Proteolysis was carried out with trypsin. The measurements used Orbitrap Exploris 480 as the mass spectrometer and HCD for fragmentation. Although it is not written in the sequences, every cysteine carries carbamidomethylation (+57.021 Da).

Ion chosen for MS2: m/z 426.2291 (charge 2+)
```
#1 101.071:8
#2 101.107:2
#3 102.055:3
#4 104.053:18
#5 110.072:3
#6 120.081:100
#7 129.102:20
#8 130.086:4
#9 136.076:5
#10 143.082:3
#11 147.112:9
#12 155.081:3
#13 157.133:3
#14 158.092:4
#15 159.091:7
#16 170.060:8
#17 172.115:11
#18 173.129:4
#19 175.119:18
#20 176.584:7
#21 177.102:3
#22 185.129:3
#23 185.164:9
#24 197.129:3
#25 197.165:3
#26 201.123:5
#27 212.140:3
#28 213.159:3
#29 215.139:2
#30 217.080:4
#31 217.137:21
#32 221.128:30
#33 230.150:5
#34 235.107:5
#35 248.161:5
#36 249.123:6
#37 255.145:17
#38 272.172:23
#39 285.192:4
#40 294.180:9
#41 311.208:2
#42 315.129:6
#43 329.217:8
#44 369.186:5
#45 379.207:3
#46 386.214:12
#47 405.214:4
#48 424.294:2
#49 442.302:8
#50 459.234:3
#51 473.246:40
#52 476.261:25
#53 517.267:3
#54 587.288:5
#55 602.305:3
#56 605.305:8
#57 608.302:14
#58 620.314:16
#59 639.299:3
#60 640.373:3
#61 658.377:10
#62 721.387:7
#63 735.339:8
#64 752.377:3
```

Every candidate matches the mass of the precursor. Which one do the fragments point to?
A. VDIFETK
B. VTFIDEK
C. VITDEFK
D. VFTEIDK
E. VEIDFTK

C
The matched b and y ions number 3 for A, 3 for B, 5 for C, 3 for D and 3 for E.

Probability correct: 90%
Peak identities:
y1: 147.112
y2: 294.180
y5: 639.299
y6: 752.377
b2: 213.159
y1-H2O: 129.102
y1-NH3: 130.086
y3-H2O: 405.214
a2: 185.164
Imm-K: 101.107
Imm-E: 102.055
Imm-F: 120.081